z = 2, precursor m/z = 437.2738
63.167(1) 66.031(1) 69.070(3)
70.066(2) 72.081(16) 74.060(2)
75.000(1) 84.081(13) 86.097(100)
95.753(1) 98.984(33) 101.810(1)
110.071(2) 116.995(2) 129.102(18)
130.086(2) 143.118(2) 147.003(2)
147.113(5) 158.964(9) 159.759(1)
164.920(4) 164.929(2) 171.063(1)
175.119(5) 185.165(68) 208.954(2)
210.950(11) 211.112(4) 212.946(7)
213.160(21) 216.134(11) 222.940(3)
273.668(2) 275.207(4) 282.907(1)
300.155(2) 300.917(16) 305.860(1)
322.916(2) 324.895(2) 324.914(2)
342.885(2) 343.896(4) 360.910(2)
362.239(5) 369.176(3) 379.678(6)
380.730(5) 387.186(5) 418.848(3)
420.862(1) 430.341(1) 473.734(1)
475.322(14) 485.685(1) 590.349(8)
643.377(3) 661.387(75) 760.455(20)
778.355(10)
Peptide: IVADLSKK
Assignment confidence: 0.99
Alternative assignments: nothing close
Formula: C39H72N10O12
Monoisotopic mass: 872.5331 Da
Precursor mass error: -0.1 ppm
Intensity explained: 70%
Bonds covered: 7 of 7
Source protein: A-type ATP synthase subunit E (atpE, A0A060HIZ5)
Position in protein: 141-148
Species: Nitrososphaera viennensis
Observed mass: 872.533 Da
Order not fixed by the main ion series: none
Assignments: 86.097 -> immonium L/I, 661.387 -> y6, 185.165 -> a2, 213.160 -> b2, 760.455 -> y7, 129.102 -> y1-H2O, 72.081 -> immonium V, 475.322 -> y4, 84.081 -> immonium K-NH3, 216.134 -> internal SK, 590.349 -> y5, 362.239 -> y3, 387.186 -> internal ADLS, 147.113 -> y1, 380.730 -> y7 2+, 275.207 -> y2, 643.377 -> y6-H2O, 130.086 -> y1-NH3, 300.155 -> internal ADL

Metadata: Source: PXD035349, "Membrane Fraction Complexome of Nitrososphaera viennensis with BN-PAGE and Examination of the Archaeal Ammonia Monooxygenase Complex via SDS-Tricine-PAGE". Organism of origin: Nitrososphaera viennensis EN76. Sample conditions: strain: EN76; material: membrane fraction; medium: freshwater medium with ammonium chloride and pyruvate; setting: continuous bioreactor culture; extract: n-dodecyl-beta-D-maltoside solubilised membrane proteins, gel bands. Cleaved with trypsin. The spectra were recorded on Q Exactive HF. Peaks come from MaxQuant's processed lists, in which most multiply charged fragments are given as 1+.